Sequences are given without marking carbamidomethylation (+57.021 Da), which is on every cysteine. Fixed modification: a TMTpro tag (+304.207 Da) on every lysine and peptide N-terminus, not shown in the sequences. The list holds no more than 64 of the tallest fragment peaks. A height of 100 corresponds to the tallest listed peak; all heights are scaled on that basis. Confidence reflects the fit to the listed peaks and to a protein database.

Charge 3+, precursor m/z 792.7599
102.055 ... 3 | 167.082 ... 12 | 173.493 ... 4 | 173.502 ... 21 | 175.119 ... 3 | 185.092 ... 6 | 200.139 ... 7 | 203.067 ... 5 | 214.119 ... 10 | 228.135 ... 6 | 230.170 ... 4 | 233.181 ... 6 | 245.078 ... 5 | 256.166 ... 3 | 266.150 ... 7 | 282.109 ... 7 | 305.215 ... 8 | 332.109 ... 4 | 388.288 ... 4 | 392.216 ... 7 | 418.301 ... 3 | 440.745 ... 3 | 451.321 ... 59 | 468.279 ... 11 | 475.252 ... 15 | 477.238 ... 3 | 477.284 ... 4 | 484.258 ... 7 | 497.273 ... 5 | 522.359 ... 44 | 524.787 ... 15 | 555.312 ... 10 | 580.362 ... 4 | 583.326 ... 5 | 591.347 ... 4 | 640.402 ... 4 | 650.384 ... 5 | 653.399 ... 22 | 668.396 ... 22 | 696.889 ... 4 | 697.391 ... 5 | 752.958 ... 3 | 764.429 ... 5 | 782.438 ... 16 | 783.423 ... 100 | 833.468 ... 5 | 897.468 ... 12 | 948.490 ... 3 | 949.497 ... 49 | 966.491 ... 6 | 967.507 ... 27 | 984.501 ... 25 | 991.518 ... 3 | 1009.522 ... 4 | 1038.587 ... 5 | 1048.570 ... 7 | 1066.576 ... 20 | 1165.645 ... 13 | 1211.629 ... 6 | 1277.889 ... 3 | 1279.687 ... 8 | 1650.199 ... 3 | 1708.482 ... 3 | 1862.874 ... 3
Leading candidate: YSIDPSVVNISDEMAK
Probability correct: 99%
Runners-up: none
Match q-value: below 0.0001 | From protein: Sodium bicarbonate cotransporter 3 (Slc4a7, Q8BTY2) | Position in protein: 971-986 | Species: Mus musculus | Neutral mass: 2375.258 Da | Stretches of unproven order: P5-S6
Annotated peaks: 451.321 [y1], 522.359 [y2], 653.399 [y3], 782.438 [y4], 897.468 [y5], 984.501 [y6], 1211.629 [y8], 468.279 [b1], 555.312 [b2], 668.396 [b3], 783.423 [b4], 967.507 [b6], 1066.576 [b7], 1165.645 [b8], 1279.687 [b9], 764.429 [y4-18], 966.491 [y6-18], 650.384 [b3-18], 949.497 [b6-18], 1048.570 [b7-18], 640.402 [a3], 1038.587 [a7], 167.082 [int PS-18], 185.092 [int PS], 200.139 [int NI-28], 203.067 [int SD], 214.119 [int VN], 228.135 [int NI], 245.078 [int DE], 332.109 [int SDE], 497.273 [int PSVVN], 102.055 [imm. E], 305.215 [tag ion]

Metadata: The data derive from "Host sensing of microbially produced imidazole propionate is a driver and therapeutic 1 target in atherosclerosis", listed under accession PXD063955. The analysed material came from Mus musculus. The protease used was trypsin. The spectra come from Orbitrap Fusion, and fragmentation was by HCD.